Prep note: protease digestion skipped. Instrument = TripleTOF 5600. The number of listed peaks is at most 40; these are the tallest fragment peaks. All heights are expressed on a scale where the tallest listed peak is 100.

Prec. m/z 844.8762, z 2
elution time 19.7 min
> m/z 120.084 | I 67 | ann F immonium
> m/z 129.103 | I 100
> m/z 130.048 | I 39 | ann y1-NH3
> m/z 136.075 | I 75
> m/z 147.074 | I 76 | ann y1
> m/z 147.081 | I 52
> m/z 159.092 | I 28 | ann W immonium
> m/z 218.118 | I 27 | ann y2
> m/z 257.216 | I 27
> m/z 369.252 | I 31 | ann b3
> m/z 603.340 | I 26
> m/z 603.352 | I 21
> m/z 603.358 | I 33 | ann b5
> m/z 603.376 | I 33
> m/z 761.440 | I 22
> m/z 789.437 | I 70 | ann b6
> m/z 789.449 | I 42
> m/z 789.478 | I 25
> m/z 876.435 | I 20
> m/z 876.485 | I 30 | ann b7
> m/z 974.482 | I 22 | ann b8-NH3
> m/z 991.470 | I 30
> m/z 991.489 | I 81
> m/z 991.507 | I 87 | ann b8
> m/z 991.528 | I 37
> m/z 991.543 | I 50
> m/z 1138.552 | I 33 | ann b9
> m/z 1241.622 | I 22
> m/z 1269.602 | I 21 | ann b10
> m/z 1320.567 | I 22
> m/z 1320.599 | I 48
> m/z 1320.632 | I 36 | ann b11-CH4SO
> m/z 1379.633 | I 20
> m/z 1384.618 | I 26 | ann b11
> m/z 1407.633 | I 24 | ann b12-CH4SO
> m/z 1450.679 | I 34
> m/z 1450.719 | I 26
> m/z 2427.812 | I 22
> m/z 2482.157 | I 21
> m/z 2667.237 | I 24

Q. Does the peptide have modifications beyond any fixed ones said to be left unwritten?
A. The answer is yes: oxidation on M9.

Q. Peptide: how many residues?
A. The peptide has 14 residues.

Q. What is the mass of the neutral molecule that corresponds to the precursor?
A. Neutral mass = 2 × (m/z − 1.00728) = 1687.738 Da.

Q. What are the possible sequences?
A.
1) LVRSFWSDM(ox)MDSAQ | highly likely
2) LVRSFWSDMM(ox)DSAQ | less likely